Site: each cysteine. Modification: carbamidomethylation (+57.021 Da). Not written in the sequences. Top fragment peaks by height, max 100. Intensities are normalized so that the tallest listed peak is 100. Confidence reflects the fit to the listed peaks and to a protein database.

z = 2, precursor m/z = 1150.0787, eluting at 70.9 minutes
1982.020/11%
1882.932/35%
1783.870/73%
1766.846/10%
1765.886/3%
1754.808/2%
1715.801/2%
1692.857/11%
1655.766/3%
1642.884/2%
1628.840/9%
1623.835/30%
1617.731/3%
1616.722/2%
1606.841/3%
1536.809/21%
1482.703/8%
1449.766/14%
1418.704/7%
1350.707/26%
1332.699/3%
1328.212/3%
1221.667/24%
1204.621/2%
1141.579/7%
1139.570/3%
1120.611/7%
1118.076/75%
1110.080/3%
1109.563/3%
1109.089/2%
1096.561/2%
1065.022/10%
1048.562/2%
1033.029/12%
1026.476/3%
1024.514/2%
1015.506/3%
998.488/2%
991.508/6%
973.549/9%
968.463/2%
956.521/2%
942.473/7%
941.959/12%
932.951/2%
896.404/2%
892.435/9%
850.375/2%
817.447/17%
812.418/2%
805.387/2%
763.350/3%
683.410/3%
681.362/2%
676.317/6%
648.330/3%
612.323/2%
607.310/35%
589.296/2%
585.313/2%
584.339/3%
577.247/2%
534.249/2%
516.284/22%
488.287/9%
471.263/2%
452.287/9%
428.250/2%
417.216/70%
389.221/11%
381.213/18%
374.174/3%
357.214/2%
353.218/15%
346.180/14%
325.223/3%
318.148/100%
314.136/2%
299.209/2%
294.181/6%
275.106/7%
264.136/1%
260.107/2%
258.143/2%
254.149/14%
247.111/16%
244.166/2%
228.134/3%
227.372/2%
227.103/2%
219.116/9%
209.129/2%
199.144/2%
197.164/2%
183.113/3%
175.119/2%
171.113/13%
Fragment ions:
  294.18 y2
  381.21 y3
  607.31 y5
  817.45 y7
  973.55 y8
  1120.61 y9
  1221.67 y10
  1350.71 y11
  1449.77 y12
  1536.81 y13
  1623.84 y14
  812.42 y14++
  1783.87 y15
  892.44 y15++
  1882.93 y16
  941.96 y16++
  1982.02 y17
  991.51 y17++
  1065.02 y18++
  171.11 b2
  318.15 b3
  417.22 b4
  516.28 b5
  676.32 b6
  763.35 b7
  850.38 b8
  1482.70 b13
  1692.86 b15
  589.30 y5-H2O
  956.52 y8-NH3
  1204.62 y10-NH3
  1332.70 y11-H2O
  1766.85 y15-NH3
  1033.03 y18-CH4SO++
  254.15 b3-CH4SO
  353.22 b4-CH4SO
  452.29 b5-CH4SO
  1418.70 b13-CH4SO
  1628.84 b15-CH4SO
  389.22 a4
  488.29 a5
  1118.08 parent-CH4SO++
  1141.58 parent-NH3++
  199.14 int(VV)
  219.12 int(VM(+15.99)-CO)
  227.10 int(PE)
  247.11 int(VM(+15.99))
  260.11 int(VC)
  314.14 int(PES)
  346.18 int(VM(+15.99)V)
Shortlist:
1) AVM(+15.99)VVCSSVETFRPLPESFK (very high)
Molecular formula: C102H163N25O31S2
Monoisotopic mass: 2298.1388 Da
Precursor mass error: +1.7 ppm
Matched intensity: 88%
Cleavages seen: 15 of 19
Taxon: Myxococcus xanthus
Neutral mass: 2298.143 Da
Stretches of unproven order: A1-V2, P14-L15, P16-E17, F19-K20

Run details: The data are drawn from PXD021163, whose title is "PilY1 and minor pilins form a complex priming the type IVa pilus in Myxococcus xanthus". Organism(s): Myxococcus xanthus DK 1622. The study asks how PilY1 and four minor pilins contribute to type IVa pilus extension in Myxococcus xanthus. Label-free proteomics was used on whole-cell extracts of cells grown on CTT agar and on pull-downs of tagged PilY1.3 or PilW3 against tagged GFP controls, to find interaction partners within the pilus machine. Recorded for this sample: strain: DK1622 derivative. Proteins were digested with trypsin. The instrument was Q Exactive.